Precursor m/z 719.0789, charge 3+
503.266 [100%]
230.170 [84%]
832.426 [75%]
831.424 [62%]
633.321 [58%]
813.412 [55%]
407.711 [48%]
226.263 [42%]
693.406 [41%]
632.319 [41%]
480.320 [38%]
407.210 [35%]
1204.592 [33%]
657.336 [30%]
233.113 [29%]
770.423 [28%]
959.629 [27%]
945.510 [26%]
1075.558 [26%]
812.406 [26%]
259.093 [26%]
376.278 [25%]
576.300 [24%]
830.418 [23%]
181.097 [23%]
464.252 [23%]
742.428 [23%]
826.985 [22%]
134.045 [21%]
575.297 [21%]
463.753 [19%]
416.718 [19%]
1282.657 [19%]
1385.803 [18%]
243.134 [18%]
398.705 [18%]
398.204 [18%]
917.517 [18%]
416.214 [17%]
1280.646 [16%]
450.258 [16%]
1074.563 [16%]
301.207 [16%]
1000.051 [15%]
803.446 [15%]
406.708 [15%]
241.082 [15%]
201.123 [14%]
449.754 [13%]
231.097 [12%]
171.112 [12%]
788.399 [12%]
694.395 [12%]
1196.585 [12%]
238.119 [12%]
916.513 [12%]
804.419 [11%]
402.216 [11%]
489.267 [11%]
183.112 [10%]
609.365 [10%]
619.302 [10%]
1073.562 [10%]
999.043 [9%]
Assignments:
whole tag 230.170
b1 301.207
y1 376.278
y4^2+ 480.320
b3 503.266
y6^2+ 609.365
b5 657.336
y8^2+ 693.406
a6 742.428
b6 770.423
y11^2+ 826.985
y4 959.629
b10 1196.585
y8 1385.803
Proposed sequence: [TMT6plex]-ASDPGLPAEEPK[TMT6plex]EK[TMT6plex]
Assignment confidence: high, 99%
Mods: a TMT 6/10/11-plex tag on the N-terminus, a TMT 6/10/11-plex tag on K12 and a TMT 6/10/11-plex tag on K14; Formula: C87[13C]12H162N19[15N]3O30; Monoisotopic mass: 2154.2141 Da; Precursor error: +0.4 ppm; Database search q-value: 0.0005; Organism: Homo sapiens

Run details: The analysed material came from Homo sapiens. The digest was prepared with trypsin. The instrument in this experiment was Orbitrap Fusion; ions were fragmented by HCD.